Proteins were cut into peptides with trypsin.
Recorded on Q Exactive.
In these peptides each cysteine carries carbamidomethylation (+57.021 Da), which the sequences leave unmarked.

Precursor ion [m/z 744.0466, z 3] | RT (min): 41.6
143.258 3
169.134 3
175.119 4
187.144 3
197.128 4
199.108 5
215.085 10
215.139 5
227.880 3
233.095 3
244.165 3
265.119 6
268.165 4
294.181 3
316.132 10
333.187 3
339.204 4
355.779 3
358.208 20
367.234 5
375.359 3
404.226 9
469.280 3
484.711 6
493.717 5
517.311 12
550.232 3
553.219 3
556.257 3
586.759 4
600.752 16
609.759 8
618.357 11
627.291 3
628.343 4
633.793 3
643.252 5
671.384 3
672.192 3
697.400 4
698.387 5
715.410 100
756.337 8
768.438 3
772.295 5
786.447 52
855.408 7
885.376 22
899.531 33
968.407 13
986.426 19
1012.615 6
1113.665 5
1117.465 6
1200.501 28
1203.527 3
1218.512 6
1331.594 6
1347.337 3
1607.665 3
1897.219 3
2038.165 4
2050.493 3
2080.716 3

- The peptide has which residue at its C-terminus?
  Arginine, symbol R.

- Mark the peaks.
  175.119 y1 +R, 333.187 y3 +AS, 404.226 y4 +A, 517.311 y5 +L, 618.357 y6 +T, 715.410 y7 +P, 358.208 y7^2, 786.447 y8 +A, 899.531 y9 +L, 1012.615 y10 +L, 1113.665 y11 +T, 339.204 b3 +LPQ, 556.257 b5 +GC, 627.291 b6 +A, 756.337 b7 +E, 885.376 b8 +Q(deam), 986.426 b9 +T, 1117.465 b10 +M, 1218.512 b11 +T, 1331.594 b12 +L, 697.400 y7-18, 698.387 y7-17, 768.438 y8-18, 968.407 b9-18, 1200.501 b11-18, 187.144 internal-TL-28, 197.128 internal-TL-18, 199.108 internal-PT, 215.085 internal-TM-18, 215.139 internal-TL, 233.095 internal-TM, 643.252 internal-PQGCAE

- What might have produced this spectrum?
  LPQGCAEQ(deam)TMTLLAPTLAASR
Est. probability: 0.95

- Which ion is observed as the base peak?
  The signal at m/z 715.410 is annotated y7: the last 7 residues (PTLAASR), charge 1+.